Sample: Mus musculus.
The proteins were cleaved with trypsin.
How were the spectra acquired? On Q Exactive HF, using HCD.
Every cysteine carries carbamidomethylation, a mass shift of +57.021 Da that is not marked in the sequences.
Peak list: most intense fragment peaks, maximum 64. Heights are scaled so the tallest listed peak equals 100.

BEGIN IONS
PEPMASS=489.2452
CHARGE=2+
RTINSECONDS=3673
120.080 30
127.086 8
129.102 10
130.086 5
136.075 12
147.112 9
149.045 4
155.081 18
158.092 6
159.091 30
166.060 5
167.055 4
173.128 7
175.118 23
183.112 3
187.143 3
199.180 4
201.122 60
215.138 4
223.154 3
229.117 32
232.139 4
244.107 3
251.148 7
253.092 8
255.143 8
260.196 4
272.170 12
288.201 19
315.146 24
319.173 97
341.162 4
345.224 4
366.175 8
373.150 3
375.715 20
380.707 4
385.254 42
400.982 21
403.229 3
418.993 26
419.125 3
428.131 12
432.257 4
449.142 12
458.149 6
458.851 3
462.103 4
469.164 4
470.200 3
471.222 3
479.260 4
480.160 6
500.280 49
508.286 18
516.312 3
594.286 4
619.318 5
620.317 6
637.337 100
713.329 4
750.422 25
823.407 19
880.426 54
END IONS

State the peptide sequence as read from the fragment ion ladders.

The precursor ion (m/z 489.2452, charge 2+) has a neutral mass of 976.476 Da.

Beginning at water plus a proton (19.018), read the y ions from the C-terminus:
y1 175.118: +156.100 = R
y2 232.139: +57.021 = G
y3 345.224: +113.085 = L/I
y4 508.286: +163.062 = Y
y5 637.337: +129.051 = E
y6 823.407: +186.070 = W
y7 880.426: +57.019 = G
Last y ion to whole peptide (MH+): 97.06 = P

b series | from N-terminus | start H+ (1.007):
b2 155.081: +154.074 = a gap, perhaps G + P
b3 341.162: +186.081 = W
b4 470.200: +129.038 = E

Answer: the peptide is PGWEYLGR, with calculated mass 976.477 Da. The mass differences alone cannot distinguish L from I.

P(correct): 0.99
Labelled peaks:
127.09  a2
136.08  immonium Y
155.08  b2
158.09  y1-NH3
159.09  immonium W
175.12  y1
232.14  y2
244.11  GW internal
319.17  y5^2
341.16  b3
345.22  y3
373.15  GWE internal
470.20  b4
508.29  y4
619.32  y5-H2O
637.34  y5
823.41  y6
880.43  y7